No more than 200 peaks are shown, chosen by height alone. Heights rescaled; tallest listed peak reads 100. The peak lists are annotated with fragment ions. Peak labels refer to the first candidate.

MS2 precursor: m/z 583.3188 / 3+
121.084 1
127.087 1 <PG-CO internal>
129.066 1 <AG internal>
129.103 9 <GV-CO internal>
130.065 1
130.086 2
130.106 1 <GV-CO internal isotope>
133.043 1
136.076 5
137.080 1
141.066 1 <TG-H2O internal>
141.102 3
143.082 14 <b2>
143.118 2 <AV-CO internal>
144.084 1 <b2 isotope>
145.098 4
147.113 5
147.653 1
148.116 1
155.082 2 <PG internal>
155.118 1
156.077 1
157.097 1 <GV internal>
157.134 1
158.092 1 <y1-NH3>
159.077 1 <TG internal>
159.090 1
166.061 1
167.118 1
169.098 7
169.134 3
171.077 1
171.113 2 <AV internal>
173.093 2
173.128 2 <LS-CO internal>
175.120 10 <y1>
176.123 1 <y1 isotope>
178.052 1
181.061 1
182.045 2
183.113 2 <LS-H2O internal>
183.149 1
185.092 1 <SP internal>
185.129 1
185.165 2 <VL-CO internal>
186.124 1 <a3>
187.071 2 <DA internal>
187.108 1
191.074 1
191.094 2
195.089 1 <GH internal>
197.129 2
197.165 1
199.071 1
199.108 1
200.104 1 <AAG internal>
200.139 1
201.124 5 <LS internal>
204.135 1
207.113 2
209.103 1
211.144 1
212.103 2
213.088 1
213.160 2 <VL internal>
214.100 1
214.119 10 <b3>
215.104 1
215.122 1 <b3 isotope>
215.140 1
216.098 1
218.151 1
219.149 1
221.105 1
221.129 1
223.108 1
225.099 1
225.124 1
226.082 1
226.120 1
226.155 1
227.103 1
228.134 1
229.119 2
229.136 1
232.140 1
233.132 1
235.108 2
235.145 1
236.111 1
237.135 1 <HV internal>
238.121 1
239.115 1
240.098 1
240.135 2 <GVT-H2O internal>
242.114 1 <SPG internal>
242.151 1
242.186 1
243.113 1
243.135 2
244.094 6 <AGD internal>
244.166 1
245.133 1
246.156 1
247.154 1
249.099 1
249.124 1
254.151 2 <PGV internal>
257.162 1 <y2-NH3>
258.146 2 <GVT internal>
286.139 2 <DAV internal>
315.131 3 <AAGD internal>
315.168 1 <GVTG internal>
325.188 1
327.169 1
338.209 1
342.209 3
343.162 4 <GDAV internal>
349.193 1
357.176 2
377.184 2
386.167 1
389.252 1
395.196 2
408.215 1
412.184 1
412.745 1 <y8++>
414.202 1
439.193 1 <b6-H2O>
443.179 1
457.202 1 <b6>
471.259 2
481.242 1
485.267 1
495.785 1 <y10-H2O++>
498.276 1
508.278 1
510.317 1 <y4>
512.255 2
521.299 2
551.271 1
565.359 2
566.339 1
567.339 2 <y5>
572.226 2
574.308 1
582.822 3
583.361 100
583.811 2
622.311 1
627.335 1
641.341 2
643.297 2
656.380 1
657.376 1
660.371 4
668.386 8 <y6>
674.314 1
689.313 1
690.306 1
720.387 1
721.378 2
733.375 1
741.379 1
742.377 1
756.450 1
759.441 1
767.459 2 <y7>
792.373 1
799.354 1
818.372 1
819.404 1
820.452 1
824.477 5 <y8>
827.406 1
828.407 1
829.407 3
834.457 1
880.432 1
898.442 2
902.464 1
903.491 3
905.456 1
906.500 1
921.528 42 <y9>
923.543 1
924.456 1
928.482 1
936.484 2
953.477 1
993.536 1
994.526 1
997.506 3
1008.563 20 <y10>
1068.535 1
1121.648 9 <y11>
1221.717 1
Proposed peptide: AAAAGDAVLSPGVTGHVVR (99%)
Calculated monoisotopic mass: 1746.9377 Da
Error: -1.8 ppm
From protein: Transcriptional regulatory protein LiaR (liaR7, A0ABY3Z0N4)
Location: 128-146
Observed mass: 1746.935 Da
Residues whose order the peaks leave open: A4-D6, A7-V8, H16-V18

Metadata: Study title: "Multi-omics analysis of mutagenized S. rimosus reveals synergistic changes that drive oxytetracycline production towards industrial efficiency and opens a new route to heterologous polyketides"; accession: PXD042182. Taxon: Streptomyces rimosus subsp. rimosus. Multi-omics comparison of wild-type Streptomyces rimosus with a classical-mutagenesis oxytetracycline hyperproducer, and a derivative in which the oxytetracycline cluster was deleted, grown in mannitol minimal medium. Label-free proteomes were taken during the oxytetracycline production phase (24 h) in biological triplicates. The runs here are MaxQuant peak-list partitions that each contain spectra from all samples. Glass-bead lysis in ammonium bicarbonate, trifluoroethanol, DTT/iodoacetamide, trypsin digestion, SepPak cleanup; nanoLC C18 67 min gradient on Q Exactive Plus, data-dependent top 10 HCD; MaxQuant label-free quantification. Sample details: material: cells. Proteolysis: trypsin. Fragment m/z values are singly charged equivalents where a charge could be assigned, and as recorded otherwise.